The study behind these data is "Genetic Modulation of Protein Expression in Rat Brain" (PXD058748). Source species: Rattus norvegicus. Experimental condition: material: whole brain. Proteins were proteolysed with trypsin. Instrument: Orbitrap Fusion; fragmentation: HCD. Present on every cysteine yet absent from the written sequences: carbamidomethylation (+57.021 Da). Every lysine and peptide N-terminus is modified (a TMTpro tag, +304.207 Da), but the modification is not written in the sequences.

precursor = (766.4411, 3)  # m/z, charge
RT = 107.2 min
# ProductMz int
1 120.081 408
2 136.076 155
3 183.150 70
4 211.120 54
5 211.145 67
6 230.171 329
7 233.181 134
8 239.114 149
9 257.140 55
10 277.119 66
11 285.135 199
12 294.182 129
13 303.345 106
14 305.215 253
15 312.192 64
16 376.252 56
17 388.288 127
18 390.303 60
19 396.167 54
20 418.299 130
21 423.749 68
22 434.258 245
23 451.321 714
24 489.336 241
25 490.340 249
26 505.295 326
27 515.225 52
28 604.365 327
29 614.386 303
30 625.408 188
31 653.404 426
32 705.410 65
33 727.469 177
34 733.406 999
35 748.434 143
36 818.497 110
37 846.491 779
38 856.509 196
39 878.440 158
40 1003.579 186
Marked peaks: {"y1 +K": 451.321, "y2 +Y": 614.386, "y3 +L": 727.469, "y4 +E": 856.509, "y5 +F": 1003.579, "b1 +E": 434.258, "b2 +A": 505.295, "b3 +V": 604.365, "b4 +E": 733.406, "b5 +L": 846.491, "a4": 705.410, "a5": 818.497, "LP-CO internal": 183.150, "TH-CO internal": 211.120, "LP internal": 211.145, "TH internal": 239.114, "HF-CO internal": 257.140, "FE internal": 277.119, "HF internal": 285.135, "PLT-H2O internal": 294.182, "PLT internal": 312.192, "THFE internal": 515.225, "imm(F)": 120.081, "imm(Y)": 136.076, "intact tag": 305.215}
Best match: EAVELPLTHFELYK (99%)
Modifications: only the fixed ones
Formula: C96[13C]14H171N19[15N]4O29
Theoretical neutral mass: 2296.2964 Da
Error: +2.2 ppm
Explained intensity: 71%
Bond coverage: 10 of 13
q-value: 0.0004
From protein: 26S proteasome regulatory subunit 6B (Psmc4, Q63570)
Protein's organism: Rattus norvegicus
Measured neutral mass: 2296.301 Da